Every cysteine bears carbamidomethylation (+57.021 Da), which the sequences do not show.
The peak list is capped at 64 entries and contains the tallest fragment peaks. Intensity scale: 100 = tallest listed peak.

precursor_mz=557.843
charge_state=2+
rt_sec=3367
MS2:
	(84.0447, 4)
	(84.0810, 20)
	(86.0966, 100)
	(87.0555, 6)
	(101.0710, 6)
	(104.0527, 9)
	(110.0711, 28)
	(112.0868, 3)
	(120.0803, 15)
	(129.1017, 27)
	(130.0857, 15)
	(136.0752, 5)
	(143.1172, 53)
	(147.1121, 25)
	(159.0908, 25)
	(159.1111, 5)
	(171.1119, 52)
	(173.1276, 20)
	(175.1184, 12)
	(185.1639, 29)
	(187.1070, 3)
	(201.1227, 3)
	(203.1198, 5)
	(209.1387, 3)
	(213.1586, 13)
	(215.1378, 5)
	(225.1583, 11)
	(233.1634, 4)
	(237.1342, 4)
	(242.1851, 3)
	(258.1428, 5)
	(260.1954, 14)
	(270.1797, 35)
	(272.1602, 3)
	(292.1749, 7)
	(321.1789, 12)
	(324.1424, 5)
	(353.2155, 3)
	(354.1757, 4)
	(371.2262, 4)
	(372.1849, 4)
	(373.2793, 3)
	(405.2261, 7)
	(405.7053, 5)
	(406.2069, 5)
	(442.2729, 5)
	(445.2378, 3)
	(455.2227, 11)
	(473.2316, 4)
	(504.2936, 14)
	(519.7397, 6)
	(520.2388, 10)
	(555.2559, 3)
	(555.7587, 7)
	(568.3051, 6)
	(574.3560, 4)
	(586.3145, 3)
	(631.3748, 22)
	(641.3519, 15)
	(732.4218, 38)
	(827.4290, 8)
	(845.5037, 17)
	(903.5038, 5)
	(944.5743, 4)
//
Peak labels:
147.11 → y1
260.20 → y2
373.28 → y3
574.36 → y6
631.37 → y7
732.42 → y8
845.50 → y9
944.57 → y10
171.11 → b2
270.18 → b3
129.10 → y1-H2O
130.09 → y1-NH3
143.12 → a2
242.19 → a3
173.13 → internal SL-CO
185.16 → internal IV-CO
201.12 → internal SL
213.16 → internal IV
215.14 → internal LT
258.14 → internal GSL
272.16 → internal LTG
371.23 → internal VLTG
84.08 → K-NH3 immonium
86.10 → L/I immonium
Call: GIVLTGGGSLLK
How sure: near certain
Close rivals: n/a
Elemental formula: C50H91N13O15 | Monoisotopic mass: 1113.6758 Da | Intensity explained: 63% | Protein: Cell shape-determining protein MreB (mreB, A0A0K2G8L5) | Position in protein: 287-298 | Order taken from the database: G1-I2, G7-S9
Likely interfering peptide: DGIWHVVMR [z=2] - y1 175.12, y3 405.23, y4 504.29, y5 641.35, y6 827.43

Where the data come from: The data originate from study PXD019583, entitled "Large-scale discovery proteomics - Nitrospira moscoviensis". In terms of species, the sample is from Nitrospira moscoviensis. Recorded for this sample: run type: fraction series; strain: M-1; genome: NZ_CP011801.1; material: cells; medium: NOB mineral salts medium with nitrite; setting: membrane bioreactor, steady state; extract: soluble protein fraction, high pH reversed-phase fractionated; fraction: high pH fraction 6. The protease used was trypsin. For these measurements the instrument was Q Exactive.